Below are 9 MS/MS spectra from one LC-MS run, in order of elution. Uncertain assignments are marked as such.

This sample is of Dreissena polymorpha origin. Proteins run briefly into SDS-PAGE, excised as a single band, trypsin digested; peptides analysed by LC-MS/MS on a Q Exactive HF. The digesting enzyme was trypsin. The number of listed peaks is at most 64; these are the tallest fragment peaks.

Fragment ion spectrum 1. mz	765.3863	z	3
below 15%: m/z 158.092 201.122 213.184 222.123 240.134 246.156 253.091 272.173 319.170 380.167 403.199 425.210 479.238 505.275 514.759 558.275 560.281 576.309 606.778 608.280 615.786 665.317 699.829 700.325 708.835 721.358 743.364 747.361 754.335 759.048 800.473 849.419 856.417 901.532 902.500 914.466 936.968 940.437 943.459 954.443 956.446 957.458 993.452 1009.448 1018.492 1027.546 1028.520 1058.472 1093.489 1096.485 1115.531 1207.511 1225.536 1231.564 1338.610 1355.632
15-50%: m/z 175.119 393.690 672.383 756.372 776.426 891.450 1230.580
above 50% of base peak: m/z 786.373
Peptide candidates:
  EKYNEDEELNKTKPLWTR isolated at M+1 - 90%
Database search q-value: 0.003 | From protein: Histidine kinase/HSP90-like ATPase domain-containing protein (DPMN_094843, A0A9D4L5F0)
Annotated peaks:
175.119	y1+
672.383	y5+
800.473	y6+
901.532	y7+
936.968	y15++
1018.492	y16++
158.092	y1-NH3+
240.134	b2-H2O+
403.199	b3-H2O+
759.048	prec-H2O+++

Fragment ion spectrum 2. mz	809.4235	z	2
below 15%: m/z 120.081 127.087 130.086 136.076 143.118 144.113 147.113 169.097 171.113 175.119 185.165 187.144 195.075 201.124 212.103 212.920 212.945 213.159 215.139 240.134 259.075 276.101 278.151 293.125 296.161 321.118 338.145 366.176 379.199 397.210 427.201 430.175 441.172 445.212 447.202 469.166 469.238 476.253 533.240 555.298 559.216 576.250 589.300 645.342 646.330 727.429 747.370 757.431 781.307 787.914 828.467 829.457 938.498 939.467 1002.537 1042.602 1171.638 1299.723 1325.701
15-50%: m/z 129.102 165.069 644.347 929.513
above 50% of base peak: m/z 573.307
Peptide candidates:
  M[+15.9949]QK[+43.0058]EITALAPPTMK - 90%
Error: +3.6 ppm | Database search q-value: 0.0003
Annotated peaks:
147.113	y1+
278.151	y2+
379.199	y3+
476.253	y4+
573.307	y5+
644.347	y6+
757.431	y7+
828.467	y8+
929.513	y9+
1042.602	y10+
1171.638	y11+
276.101	b2+
447.202	b3+
576.250	b4+
129.102	y1-H2O+
130.086	y1-NH3+
555.298	y5-H2O+
1325.701	y12-NH3+
212.103	b2-CH4SO+
259.075	b2-NH3+
430.175	b3-NH3+
559.216	b4-NH3+
169.097	int. AP
187.144	int. IT-CO
215.139	int. IT
296.161	int. PPT
427.201	int. PPTM

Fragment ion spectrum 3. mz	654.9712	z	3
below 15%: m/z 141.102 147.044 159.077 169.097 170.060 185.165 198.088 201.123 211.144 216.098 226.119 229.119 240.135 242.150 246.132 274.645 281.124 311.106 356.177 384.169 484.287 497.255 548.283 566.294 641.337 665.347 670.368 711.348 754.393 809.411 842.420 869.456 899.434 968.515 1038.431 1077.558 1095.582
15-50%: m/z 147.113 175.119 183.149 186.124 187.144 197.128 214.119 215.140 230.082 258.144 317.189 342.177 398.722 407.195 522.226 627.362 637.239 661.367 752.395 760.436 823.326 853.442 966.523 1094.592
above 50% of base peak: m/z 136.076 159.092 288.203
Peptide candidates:
  YPIEHGIITDWDDMEK isolated at M+1 - 70%
Annotated peaks:
147.113	y1+
407.195	y3+
522.226	y4+
637.239	y5+
823.326	y6+
258.144	y2-H2O+
136.076	immonium Y
159.092	immonium W

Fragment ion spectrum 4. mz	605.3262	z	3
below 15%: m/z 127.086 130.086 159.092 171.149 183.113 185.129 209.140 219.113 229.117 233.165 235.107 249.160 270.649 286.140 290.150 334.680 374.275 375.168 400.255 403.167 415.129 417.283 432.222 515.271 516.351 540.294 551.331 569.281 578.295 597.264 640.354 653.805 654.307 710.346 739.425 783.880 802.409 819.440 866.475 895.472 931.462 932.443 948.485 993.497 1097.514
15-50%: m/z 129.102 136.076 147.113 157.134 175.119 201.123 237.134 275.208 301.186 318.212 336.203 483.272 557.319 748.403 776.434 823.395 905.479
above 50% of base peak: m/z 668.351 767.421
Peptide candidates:
  HVVFGQVVEGMDVVK[+43.0058]K - 90%
Error: +0.6 ppm | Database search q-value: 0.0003
Annotated peaks:
147.113	y1+
318.212	y2+
417.283	y3+
516.351	y4+
819.440	y7+
948.485	y8+
237.134	b2+
336.203	b3+
483.272	b4+
540.294	b5+
270.649	b5++
668.351	b6+
334.680	b6++
767.421	b7+
129.102	y1-H2O+
130.086	y1-NH3+
301.186	y2-NH3+
400.255	y3-NH3+
802.409	y7-NH3+
931.462	y8-NH3+
515.271	y9-H2O++
209.140	a2+
640.354	a6+
739.425	a7+
201.123	int. VE-CO
229.117	int. VE
286.140	int. VEG
403.167	int. GMDV
432.222	int. VFGQ

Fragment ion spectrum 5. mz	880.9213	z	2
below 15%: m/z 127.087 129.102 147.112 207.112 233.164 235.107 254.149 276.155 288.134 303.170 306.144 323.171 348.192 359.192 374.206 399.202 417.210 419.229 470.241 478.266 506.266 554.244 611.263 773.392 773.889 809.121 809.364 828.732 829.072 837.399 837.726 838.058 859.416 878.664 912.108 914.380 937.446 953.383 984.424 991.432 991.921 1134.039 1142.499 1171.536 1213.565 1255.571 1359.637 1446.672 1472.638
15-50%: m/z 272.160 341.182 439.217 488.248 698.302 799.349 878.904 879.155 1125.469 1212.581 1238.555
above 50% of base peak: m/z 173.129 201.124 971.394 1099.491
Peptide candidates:
  SLASFIK[+43.0058]GDTSGDYEK - 90%
Error: +0.9 ppm | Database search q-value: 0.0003 | From protein: Annexin (DPMN_098065, A0A9D4R6A9)
Annotated peaks:
147.112	y1+
276.155	y2+
439.217	y3+
554.244	y4+
611.263	y5+
698.302	y6+
799.349	y7+
914.380	y8+
971.394	y9+
1142.499	y10+
1255.571	y11+
837.399	y15++
201.124	b2+
272.160	b3+
359.192	b4+
506.266	b5+
129.102	y1-H2O+
953.383	y9-H2O+
1125.469	y10-NH3+
1238.555	y11-NH3+
1472.638	y13-NH3+
254.149	b3-H2O+
341.182	b4-H2O+
488.248	b5-H2O+
173.129	a2+
478.266	a5+
207.112	int. SF-CO
235.107	int. SF
288.134	int. ASF-H2O
306.144	int. ASF
348.192	int. SFI
419.229	int. LASF

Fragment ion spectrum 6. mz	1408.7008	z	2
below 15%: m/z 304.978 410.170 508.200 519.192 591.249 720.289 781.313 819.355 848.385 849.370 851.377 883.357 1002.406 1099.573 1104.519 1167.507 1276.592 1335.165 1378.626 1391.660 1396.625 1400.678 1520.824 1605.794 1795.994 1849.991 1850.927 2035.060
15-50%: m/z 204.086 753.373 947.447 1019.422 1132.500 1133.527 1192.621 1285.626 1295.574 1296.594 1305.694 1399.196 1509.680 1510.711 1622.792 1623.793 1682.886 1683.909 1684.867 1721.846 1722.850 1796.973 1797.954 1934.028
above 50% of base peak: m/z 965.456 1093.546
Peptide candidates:
  C[+57.0215]KDDVYTHLYTLIVKPDNTYEVK isolated at M+2 - 99%
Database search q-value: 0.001 | From protein: Calreticulin (DPMN_030533, A0A9D4RI67)
Annotated peaks:
753.373	y6+
965.456	y8+
1093.546	y9+
1192.621	y10+
1305.694	y11+
1682.886	y14+
1795.994	y15+
519.192	b4+
781.313	b6+
1019.422	b8+
1132.500	b9+
1295.574	b10+
1396.625	b11+
1509.680	b12+
1622.792	b13+
1721.846	b14+
851.377	y7-NH3+
947.447	y8-H2O+
1002.406	b8-NH3+
1378.626	b11-H2O+
1276.592	b21-NH3++
1399.196	prec-NH3++
508.200	int. NTYE
1623.793	b13+ M+1
1722.850	b14+ M+1

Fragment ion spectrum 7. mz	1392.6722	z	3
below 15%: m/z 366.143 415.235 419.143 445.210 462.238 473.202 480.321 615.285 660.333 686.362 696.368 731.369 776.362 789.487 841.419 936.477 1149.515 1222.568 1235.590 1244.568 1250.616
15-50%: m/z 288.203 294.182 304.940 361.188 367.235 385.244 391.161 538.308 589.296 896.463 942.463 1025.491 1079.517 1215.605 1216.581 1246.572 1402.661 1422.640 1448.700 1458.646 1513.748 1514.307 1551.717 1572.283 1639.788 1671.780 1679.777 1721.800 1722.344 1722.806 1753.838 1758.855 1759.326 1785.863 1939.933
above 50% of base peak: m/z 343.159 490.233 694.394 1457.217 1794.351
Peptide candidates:
  VFNEVAASTDDIPFGITTNKDLFKEHEMESDGVMLFK isolated at M+1 - 90%
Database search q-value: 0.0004 | From protein: Protein disulfide-isomerase (DPMN_032325, A0A9D4M3R1)
Annotated peaks:
294.182	y2+
538.308	y4+
694.394	y6+
896.463	y8+
1025.491	y9+
1422.640	y12+
1679.777	y14+
1939.933	y16+
1457.217	y25++
1513.748	y26++
1722.806	y30++
361.188	b3+
490.233	b4+
589.296	b5+
660.333	b6+
731.369	b7+
1149.515	b11+
1448.700	y25-NH3++
473.202	b4-NH3+
1244.568	b12-H2O+
462.238	a4+
343.159	int. NEV
391.161	int. FNE
415.235	int. IPFG
419.143	int. STDD

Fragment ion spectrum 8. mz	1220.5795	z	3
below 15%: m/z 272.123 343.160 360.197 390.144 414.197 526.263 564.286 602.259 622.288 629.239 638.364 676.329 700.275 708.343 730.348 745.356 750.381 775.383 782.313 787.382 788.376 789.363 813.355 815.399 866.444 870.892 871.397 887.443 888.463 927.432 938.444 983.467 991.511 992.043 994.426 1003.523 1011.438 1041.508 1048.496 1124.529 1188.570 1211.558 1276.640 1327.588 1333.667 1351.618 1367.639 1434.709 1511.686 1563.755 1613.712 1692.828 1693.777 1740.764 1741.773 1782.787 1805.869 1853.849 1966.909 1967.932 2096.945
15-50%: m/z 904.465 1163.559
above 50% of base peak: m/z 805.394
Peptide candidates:
  AAEAAGMKPDVFYC[+57.0215]TQLLEETGIC[+57.0215]VVPGSGFGQR isolated at M+1 - 99%
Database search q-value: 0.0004 | From protein: alanine transaminase (DPMN_092291, A0A9D4R0U8)
Annotated peaks:
360.197	y3+
564.286	y5+
708.343	y7+
805.394	y8+
904.465	y9+
1003.523	y10+
1163.559	y11+
1276.640	y12+
1333.667	y13+
1434.709	y14+
1563.755	y15+
1805.869	y17+
272.123	b3+
343.160	b4+
414.197	b5+
602.259	b7+
730.348	b8+
1041.508	b11+
1188.570	b12+
1351.618	b13+
676.329	b13++
1740.764	b16+
870.892	b16++
1853.849	b17+
927.432	b17++
1966.909	b18+
1048.496	b19++
787.382	y8-H2O+
788.376	y8-NH3+
887.443	y9-NH3+
390.144	int. C[+57.0215]TQ
622.288	int. PDVFY
782.313	int. PDVFYC[+57.0215]
871.397	b16++ M+1
1741.773	b16+ M+1

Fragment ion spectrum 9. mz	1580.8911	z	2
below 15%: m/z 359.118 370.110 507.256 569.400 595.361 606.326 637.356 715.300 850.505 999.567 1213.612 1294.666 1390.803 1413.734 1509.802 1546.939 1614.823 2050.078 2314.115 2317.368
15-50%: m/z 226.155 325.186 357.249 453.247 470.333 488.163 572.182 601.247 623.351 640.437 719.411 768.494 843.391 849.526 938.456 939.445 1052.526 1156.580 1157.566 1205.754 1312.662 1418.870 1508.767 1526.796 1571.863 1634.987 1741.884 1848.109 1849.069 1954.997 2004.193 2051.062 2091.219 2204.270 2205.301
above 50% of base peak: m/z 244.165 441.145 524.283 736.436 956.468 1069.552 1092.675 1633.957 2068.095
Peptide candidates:
  NDEELNKLLSGVTISQGGVLPNIQAVLLPK isolated at M+1 - 99%
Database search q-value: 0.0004 | From protein: Histone H2A (DPMN_141192, A0A9D4G971)
Annotated peaks:
244.165	y2+
357.249	y3+
470.333	y4+
569.400	y5+
640.437	y6+
768.494	y7+
1092.675	y10+
1205.754	y11+
1418.870	y14+
1546.939	y15+
1633.957	y16+
1848.109	y18+
2004.193	y20+
2091.219	y21+
2204.270	y22+
2317.368	y23+
359.118	b3+
488.163	b4+
601.247	b5+
715.300	b6+
843.391	b7+
956.468	b8+
1069.552	b9+
1156.580	b10+
1213.612	b11+
1312.662	b12+
1413.734	b13+
1526.796	b14+
1741.884	b16+
1954.997	b19+
2068.095	b20+
226.155	y2-H2O+
938.456	b8-H2O+
939.445	b8-NH3+
1052.526	b9-NH3+
1294.666	b12-H2O+
1508.767	b14-H2O+
1509.802	b14-NH3+
2050.078	b20-H2O+
2051.062	b20-NH3+
1571.863	prec-NH3++
325.186	int. LPN
453.247	int. PNIQ
524.283	int. PNIQA
623.351	int. PNIQAV